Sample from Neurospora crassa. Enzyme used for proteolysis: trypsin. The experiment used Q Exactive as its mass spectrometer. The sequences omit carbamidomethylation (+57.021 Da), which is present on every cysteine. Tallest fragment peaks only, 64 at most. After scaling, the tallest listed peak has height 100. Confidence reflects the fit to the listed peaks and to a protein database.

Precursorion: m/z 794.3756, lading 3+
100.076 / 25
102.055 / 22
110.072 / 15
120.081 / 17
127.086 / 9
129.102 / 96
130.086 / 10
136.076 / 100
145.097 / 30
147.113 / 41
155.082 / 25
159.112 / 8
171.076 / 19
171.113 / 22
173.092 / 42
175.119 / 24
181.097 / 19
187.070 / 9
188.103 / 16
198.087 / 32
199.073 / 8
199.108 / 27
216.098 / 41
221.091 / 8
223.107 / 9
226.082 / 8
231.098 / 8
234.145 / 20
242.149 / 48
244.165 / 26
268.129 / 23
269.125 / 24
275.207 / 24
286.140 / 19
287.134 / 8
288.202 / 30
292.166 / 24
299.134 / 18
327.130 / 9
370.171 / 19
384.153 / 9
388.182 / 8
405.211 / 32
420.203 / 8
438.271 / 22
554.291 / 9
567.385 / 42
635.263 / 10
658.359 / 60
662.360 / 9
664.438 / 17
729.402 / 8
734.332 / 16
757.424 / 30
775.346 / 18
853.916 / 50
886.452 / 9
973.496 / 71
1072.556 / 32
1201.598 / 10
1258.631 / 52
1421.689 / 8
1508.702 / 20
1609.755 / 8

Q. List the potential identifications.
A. ATNTEGTPTSYGEVSEVGYYKK
Match probability: 0.99

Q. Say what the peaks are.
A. 147.11: y1, 275.21: y2, 438.27: y3, 658.36: y5, 757.42: y6, 886.45: y7, 973.50: y8, 1072.56: y9, 1201.60: y10, 1258.63: y11, 1421.69: y12, 1508.70: y13, 1609.76: y14, 853.92: y15^2, 173.09: b2, 287.13: b3, 388.18: b4, 129.10: y1-18, 130.09: y1-17, 155.08: b2-18, 269.13: b3-18, 370.17: b4-18, 145.10: a2, 171.11: internal TP-28, 181.10: internal TP-18, 187.07: internal EG, 188.10: internal TN-28, 198.09: internal TN-18, 199.11: internal TP, 216.10: internal TN, 221.09: internal YG, 231.10: internal TE, 268.13: internal PTS-18, 286.14: internal PTS, 292.17: internal YK, 384.15: internal GYY, 635.26: internal PTSYGE, 102.06: immonium E, 136.08: immonium Y